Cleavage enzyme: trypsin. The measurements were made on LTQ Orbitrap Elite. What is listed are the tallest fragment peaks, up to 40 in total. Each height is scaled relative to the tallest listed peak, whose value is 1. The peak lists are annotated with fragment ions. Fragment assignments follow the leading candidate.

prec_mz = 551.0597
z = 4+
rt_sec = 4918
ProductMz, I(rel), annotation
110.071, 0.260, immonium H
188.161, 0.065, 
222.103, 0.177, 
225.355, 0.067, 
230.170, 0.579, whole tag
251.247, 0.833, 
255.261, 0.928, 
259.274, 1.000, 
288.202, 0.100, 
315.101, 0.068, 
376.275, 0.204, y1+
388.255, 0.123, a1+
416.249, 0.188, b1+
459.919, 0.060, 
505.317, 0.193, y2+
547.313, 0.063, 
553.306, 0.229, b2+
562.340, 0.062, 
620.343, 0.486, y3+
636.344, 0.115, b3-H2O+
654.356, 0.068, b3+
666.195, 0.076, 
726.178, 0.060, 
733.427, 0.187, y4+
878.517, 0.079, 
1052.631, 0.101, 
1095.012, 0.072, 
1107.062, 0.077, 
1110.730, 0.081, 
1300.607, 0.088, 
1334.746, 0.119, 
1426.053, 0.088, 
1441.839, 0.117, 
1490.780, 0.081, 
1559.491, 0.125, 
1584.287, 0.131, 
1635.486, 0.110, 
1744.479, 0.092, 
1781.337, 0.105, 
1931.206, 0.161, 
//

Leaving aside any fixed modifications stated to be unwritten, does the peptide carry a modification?
Yep: a TMT 6/10/11-plex tag on the N-terminus, a TMT 6/10/11-plex tag on K7 and a TMT 6/10/11-plex tag on K12.

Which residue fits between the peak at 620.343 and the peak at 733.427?
A gap of 113.084 fits leucine or isoleucine (L/I), residue mass 113.084.

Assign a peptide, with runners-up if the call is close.
[+229.1629]-WHTQAEK[+229.1629]EIDEK[+229.1629]
Estimated confidence: firm, 99%

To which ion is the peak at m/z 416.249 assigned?
The signal at m/z 416.249 corresponds to b1+, namely the first residue (W), charge 1+.